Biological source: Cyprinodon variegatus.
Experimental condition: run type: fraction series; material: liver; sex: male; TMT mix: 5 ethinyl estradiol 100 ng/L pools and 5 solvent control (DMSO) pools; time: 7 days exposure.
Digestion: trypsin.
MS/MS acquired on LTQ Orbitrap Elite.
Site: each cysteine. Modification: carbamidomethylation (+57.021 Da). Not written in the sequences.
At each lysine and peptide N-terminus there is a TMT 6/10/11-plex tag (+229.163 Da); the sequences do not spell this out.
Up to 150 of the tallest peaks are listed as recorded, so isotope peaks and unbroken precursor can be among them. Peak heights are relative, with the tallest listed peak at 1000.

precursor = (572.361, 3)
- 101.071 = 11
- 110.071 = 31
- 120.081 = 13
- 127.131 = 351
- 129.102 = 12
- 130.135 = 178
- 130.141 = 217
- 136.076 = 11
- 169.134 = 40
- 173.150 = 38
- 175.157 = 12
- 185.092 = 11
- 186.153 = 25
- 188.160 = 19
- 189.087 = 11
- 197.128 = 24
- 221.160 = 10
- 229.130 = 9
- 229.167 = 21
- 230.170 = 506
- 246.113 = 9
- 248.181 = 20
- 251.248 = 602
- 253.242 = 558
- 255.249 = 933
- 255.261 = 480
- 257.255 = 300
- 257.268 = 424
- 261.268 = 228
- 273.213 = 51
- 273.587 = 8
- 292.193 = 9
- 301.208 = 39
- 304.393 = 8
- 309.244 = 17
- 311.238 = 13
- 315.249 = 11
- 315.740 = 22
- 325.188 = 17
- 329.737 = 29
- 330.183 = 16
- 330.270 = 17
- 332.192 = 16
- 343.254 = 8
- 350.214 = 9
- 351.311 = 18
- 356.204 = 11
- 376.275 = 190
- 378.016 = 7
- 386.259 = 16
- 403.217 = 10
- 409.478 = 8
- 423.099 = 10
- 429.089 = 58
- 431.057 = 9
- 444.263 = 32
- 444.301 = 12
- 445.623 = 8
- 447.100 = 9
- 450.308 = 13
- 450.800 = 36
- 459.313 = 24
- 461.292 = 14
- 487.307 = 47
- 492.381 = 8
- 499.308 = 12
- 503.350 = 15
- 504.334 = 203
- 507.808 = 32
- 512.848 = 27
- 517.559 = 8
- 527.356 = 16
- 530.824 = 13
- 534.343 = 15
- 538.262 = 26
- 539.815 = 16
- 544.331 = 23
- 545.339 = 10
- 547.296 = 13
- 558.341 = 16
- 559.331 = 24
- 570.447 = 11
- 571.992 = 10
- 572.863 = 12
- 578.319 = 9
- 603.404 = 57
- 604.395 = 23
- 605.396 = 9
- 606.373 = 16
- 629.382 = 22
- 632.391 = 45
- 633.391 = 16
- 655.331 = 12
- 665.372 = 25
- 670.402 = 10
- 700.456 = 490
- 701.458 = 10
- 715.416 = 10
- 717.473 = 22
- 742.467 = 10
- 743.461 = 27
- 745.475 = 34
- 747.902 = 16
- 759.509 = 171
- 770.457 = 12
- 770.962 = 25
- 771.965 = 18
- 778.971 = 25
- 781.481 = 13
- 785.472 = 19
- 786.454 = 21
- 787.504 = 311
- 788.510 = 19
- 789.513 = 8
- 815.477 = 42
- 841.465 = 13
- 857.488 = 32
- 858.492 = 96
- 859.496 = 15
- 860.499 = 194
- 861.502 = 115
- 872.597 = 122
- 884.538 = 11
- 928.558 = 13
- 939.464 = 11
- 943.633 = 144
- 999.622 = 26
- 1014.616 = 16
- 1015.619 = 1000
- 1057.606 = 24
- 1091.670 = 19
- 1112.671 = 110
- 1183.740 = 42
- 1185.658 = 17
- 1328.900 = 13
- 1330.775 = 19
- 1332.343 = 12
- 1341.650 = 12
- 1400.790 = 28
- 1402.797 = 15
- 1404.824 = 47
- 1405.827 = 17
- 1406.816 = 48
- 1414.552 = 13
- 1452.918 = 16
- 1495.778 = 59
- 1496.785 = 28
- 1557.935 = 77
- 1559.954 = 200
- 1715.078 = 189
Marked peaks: y1 376.28, y2 504.33, y3 603.40, y4 700.46, y5 815.48, y6 928.56, y7 1057.61, b1 301.21, b2 2+ 329.74, b3 787.50, b4 2+ 450.80, b5 1015.62, b6 1112.67, b7 2+ 606.37, b8 2+ 670.40, y2-NH3 487.31, b5-H2O 2+ 499.31, a1 273.21, a3 759.51, parent 1715.08, PVQ internal 325.19, KELD internal 715.42, immonium Q 101.07, intact tag 230.17, reporter 127.13, reporter 130.14, reporter 130.14, y4 isotope 701.46, b3 isotope 788.51, b3 2nd isotope 789.51
Top hit: AKELDPVQK
Assignment confidence: near certain
Alternatives: none
Mods: only the fixed ones; Calculated mass: 1714.0598 Da; Matched intensity: 40%; Cleavages seen: 8 of 8; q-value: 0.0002; Protein match: ATP synthase-coupling factor 6, mitochondrial (A0A3Q2EEA9); Location: 35-43; Species: Cyprinodon variegatus; Neutral mass: 1714.061 Da